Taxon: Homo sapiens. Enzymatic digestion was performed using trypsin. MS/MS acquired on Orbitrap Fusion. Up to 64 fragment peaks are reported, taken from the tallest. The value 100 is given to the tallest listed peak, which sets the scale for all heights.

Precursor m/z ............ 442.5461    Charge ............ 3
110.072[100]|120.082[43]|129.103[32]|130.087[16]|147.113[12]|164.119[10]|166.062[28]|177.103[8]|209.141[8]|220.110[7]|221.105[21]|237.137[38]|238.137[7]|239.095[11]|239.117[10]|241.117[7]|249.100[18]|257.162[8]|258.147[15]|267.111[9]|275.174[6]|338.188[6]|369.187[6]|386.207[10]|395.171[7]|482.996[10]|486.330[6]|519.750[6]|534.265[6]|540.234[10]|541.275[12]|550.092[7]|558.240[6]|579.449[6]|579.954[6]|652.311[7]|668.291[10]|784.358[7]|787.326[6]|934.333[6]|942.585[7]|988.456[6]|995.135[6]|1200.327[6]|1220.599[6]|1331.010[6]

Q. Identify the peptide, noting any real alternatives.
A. VHTGFDQHEQK
Confidence: 0.99

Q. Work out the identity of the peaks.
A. 110.072 = immonium H, 120.082 = immonium F, 129.103 = y_1-18, 130.087 = y_1-17, 147.113 = y_1, 209.141 = a_2, 221.105 = internal-HT-18, 237.137 = b_2, 239.117 = internal-HT, 249.100 = internal-HE-18, 257.162 = y_2-18, 258.147 = y_2-17, 267.111 = internal-HE, 275.174 = y_2, 338.188 = b_3, 386.207 = y_3-18, 395.171 = internal-QHE, 541.275 = y_4, 652.311 = y_5-17, 784.358 = y_6, 988.456 = y_8